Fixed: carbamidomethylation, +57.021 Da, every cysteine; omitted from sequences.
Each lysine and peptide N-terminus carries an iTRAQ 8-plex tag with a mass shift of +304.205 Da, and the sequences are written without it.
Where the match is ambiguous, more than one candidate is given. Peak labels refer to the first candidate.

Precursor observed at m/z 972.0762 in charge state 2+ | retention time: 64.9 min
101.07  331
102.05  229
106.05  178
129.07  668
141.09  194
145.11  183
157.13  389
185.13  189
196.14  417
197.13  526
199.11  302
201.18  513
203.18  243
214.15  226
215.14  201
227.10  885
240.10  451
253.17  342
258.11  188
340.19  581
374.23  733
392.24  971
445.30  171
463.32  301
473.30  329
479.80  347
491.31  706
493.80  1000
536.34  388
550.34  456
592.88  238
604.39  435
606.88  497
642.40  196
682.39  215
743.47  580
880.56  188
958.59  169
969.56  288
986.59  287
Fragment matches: 106.05 (y1) | 392.24 (b1) | 491.31 (b2) | 604.39 (b3) | 986.59 (b6) | 550.34 (b7++) | 606.88 (b8++) | 642.40 (b9++) | 473.30 (b2-H2O) | 743.47 (b4-NH3) | 969.56 (b6-NH3) | 463.32 (a2) | 958.59 (a6) | 340.19 (internal-PEL) | 101.07 (immonium Q) | 102.05 (immonium E)
Candidates: {"SVLRPELLAAIEQLS": 0.99}
Modifications: only the fixed ones
Formula: C80[13C]7H151N22[15N]O26
Theoretical neutral mass: 1942.1406 Da
Share of listed intensity explained: 42%
Cleavages seen: 8 of 14
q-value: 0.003
From protein: UBX domain protein 6 (Ubxn6, A0A0G2K012)
Residues: 510-524
Neutral mass: 1942.138 Da
Residues the ladder does not order: R4-E6, A10-L14

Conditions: The sample originates from Rattus rattus. The sample: material: INS-1E insulinoma cells; strain: INS-1E. Protein cleavage by trypsin. Setup: LTQ Orbitrap Velos, HCD.